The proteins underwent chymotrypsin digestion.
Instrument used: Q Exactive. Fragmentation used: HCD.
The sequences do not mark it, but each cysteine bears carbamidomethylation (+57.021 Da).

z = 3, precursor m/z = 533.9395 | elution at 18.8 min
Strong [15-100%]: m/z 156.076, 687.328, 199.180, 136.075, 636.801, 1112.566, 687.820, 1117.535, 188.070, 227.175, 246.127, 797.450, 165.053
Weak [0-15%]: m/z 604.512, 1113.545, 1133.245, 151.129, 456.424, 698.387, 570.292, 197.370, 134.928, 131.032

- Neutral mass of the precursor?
  1598.797 Da, obtained as 3 × (m/z − 1.00728).

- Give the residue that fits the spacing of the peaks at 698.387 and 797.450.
  The two peaks differ by 99.063; this matches valine (V), residue mass 99.068.

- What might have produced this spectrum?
  LLTCGEEVKEAITH
ID confidence: confident
Alternative assignments: none

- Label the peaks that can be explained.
  y1 156.076, a2 199.180, b2 227.175, y5 570.292, y11++ 636.801, y12++ 687.328, y6 698.387, y7 797.450, y10 1112.566

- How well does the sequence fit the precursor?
  That is an error of -0.5 ppm, since the calculated m/z is 533.9397.

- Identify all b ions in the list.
  b2.

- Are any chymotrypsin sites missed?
  The peptide has 2, after L1 and L2.